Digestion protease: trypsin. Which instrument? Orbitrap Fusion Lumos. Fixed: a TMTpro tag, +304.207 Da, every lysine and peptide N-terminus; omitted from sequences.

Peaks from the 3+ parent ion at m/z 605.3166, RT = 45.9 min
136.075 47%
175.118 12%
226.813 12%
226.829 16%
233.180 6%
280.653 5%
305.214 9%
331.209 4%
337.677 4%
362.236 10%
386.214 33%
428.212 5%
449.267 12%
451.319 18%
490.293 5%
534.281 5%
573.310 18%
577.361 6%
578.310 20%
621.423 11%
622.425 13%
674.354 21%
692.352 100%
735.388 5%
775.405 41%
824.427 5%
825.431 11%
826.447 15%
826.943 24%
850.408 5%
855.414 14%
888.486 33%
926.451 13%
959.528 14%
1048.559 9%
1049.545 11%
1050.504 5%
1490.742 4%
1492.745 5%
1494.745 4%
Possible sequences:
* GSENYALTTNQGVR (99%)
Formula: C70[13C]7H125N21[15N]2O27
Precursor neutral mass: 1812.928 Da
Stretches of unproven order: N10-Q11, G12-V13
Assigned peaks:
- imm. Y, 136.08
- y1, 175.12
- tag ion, 305.21
- y3, 331.21
- b1, 362.24
- b2, 449.27
- y5, 573.31
- b3, 578.31
- y6, 674.35
- b4, 692.35
- y7, 775.41
- b5, 855.41
- y8, 888.49
- b6, 926.45
- y9, 959.53